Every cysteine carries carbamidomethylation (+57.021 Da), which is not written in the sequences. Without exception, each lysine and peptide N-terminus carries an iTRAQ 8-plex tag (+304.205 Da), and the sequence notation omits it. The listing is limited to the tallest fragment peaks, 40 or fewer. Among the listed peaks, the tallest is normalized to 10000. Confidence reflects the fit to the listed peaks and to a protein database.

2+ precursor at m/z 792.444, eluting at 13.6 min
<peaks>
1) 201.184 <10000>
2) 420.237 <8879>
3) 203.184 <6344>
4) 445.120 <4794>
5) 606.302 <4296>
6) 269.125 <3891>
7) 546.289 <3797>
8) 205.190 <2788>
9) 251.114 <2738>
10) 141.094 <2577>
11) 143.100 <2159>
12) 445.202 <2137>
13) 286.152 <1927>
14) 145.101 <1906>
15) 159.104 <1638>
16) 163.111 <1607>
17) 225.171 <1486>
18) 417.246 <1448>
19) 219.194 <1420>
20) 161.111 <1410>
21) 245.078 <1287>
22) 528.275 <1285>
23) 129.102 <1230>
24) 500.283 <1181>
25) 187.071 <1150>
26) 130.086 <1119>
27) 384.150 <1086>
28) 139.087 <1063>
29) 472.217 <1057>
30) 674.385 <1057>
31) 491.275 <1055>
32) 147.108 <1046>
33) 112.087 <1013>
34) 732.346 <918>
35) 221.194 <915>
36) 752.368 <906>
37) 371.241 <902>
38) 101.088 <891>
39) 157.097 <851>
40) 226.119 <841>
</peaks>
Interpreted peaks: 420.237 is b(1) +D | 491.275 is b(2) +A | 606.302 is b(3) +D | 112.087 is immonium R-NH3
Suggested sequence: DADERIEK - fairly high, 90%
Modified residues: only the fixed ones | Elemental formula: C53[13C]14H114N18[15N]2O23 | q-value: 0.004 | Order taken from the database: E4-K8

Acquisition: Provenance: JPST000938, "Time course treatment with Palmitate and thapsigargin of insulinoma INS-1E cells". Species sampled: Rattus rattus. Recorded for this sample: material: INS-1E insulinoma cells; strain: INS-1E. Cleaved with trypsin. Data were collected with HCD fragmentation on LTQ Orbitrap Velos.